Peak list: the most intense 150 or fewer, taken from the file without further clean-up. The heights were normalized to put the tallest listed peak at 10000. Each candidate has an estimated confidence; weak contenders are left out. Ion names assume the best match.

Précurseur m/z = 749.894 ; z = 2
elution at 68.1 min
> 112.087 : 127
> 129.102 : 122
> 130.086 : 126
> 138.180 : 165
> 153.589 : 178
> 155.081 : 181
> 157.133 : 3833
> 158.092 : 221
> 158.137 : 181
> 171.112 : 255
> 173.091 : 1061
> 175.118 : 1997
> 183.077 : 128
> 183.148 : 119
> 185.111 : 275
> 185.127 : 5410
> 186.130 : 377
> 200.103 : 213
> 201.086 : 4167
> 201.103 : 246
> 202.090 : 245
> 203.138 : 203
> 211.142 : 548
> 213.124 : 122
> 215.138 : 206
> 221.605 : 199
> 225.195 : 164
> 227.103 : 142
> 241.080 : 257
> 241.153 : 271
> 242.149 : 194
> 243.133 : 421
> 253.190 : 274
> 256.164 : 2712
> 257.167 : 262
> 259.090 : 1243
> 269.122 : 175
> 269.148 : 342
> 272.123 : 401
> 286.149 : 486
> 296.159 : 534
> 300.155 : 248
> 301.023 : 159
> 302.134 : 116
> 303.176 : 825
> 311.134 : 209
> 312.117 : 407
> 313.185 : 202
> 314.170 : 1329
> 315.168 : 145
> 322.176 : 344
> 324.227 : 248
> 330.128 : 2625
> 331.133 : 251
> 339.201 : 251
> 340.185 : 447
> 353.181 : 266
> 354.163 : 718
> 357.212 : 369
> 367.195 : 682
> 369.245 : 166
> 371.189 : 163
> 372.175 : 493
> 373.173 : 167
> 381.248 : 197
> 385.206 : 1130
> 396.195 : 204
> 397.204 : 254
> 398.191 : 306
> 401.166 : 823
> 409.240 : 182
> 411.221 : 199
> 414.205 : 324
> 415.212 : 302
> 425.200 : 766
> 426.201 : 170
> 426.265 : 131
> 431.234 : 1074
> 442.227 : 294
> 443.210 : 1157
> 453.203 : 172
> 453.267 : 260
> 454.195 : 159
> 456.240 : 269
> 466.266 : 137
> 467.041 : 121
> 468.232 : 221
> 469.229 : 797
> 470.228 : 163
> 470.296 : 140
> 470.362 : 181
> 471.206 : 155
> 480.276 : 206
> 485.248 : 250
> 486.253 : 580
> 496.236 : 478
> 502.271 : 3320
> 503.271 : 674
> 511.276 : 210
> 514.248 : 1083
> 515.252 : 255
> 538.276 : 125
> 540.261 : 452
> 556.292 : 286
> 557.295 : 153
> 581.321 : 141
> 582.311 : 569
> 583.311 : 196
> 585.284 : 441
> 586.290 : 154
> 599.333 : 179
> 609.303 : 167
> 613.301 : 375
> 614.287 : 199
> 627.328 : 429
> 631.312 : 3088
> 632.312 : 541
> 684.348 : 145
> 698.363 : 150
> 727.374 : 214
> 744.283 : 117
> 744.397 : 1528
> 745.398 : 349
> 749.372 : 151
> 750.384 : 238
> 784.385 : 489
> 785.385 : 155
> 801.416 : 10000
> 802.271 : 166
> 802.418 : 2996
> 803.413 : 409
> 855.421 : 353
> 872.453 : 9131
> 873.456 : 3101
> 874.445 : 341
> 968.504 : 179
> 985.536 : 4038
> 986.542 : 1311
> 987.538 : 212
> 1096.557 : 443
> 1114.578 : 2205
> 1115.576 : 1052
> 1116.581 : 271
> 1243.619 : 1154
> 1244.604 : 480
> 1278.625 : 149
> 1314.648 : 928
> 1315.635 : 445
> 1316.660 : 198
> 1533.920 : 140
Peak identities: immonium R-NH3 at 112.087; a2 at 157.133; y1-NH3 at 158.092; a2 M+1 at 158.137; internal-GL at 171.112; internal-AE-CO at 173.091; y1 at 175.118; internal-AE-H2O at 183.077; b2 at 185.127; b2 M+1 at 186.130; internal-AQ at 200.103; internal-AE at 201.086; internal-AE M+1 at 202.090; internal-EL-CO at 215.138; internal-EE-H2O at 241.080; internal-LAG at 242.149; internal-EL at 243.133; b3 at 256.164; b3 M+1 at 257.167; internal-EE at 259.090; y2-NH3 at 286.149; internal-LAE-H2O at 296.159; internal-GLE at 300.155; y2 at 303.176; internal-AEE-H2O at 312.117; internal-LAE at 314.170; internal-AEE at 330.128; internal-AEE M+1 at 331.133; internal-EEL-H2O at 354.163; a4 at 357.212; b4-H2O at 367.195; internal-ELAG at 371.189; internal-EEL at 372.175; b4 at 385.206; y3-NH3 at 414.205; y3 at 431.234; internal-LEAQ at 442.227; internal-LAEE at 443.210; y4-NH3 at 485.248; a5 at 486.253; b5-H2O at 496.236; y4 at 502.271; y4 M+1 at 503.271; b5 at 514.248; b5 M+1 at 515.252; a6 at 599.333; y5-H2O at 613.301; y5-NH3 at 614.287; b6 at 627.328; y5 at 631.312; y5 M+1 at 632.312; b7 at 698.363; y6-NH3 at 727.374; y6 at 744.397; y6 M+1 at 745.398; y7-NH3 at 784.385; y7-NH3 M+1 at 785.385; y7 at 801.416; y7 M+1 at 802.418; y8-NH3 at 855.421; y8 at 872.453; y8 M+1 at 873.456; y9-NH3 at 968.504; y9 at 985.536; y9 M+1 at 986.542; y9 M+2 at 987.538; y10 at 1114.578; y10 M+1 at 1115.576; y10 M+2 at 1116.581; y11 at 1243.619; y12 at 1314.648
Peptide call: ALAEELAGLEAQQR (confidence 99%)
Modifications: none
Elemental formula: C63H107N19O23
Intensity explained: 82%
Backbone bonds with an ion: 12 of 13
From protein: Uncharacterized protein (NITMOv2_0848, A0A0K2G8J3)
Observed mass: 1497.773 Da

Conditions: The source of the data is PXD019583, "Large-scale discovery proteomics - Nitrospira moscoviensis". Sample species: Nitrospira moscoviensis. Recorded for this sample: run type: fraction series; strain: M-1; genome: NZ_CP011801.1; material: cells; medium: NOB mineral salts medium with nitrite; setting: membrane bioreactor, steady state; extract: soluble protein fraction, high pH reversed-phase fractionated; fraction: high pH fraction 3. Proteins were subjected to digestion with trypsin. Data acquired on Q Exactive.